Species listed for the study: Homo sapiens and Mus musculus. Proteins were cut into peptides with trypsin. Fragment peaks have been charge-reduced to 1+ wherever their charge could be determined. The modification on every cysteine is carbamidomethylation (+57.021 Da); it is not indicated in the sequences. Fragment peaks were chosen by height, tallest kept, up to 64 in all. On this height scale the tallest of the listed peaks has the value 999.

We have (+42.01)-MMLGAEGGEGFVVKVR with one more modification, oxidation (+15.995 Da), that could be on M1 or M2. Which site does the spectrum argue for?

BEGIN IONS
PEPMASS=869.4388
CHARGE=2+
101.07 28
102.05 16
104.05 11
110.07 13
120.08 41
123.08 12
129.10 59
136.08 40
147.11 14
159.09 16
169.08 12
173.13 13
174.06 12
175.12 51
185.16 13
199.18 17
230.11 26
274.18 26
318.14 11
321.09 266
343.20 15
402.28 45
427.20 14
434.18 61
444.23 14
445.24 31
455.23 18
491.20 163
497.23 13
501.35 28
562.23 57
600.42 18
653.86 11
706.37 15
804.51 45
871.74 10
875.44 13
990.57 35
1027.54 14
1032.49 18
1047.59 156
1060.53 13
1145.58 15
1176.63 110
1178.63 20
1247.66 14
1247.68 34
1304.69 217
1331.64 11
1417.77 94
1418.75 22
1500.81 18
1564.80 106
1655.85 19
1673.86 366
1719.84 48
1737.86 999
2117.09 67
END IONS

The ion evidence from b1 at 174.06 and y15 at 1564.80 matches a modified M2 and not a modification on M1. So it is M2: (+42.01)-MM(+15.99)LGAEGGEGFVVKVR.

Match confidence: fairly high
Peaks accounted for: 102.05: imm E, 104.05: imm M, 120.08: imm F, 174.06: b1, 175.12: y1, 274.18: y2, 321.09: b2, 402.28: y3, 427.20: b4-CH4SO, 434.18: b3, 491.20: b4, 501.35: y4, 562.23: b5, 600.42: y5, 804.51: y7, 990.57: y9, 1047.59: y10, 1176.63: y11, 1247.68: y12, 1304.69: y13, 1417.77: y14, 1500.81: y15-CH4SO, 1564.80: y15, 1737.86: precursor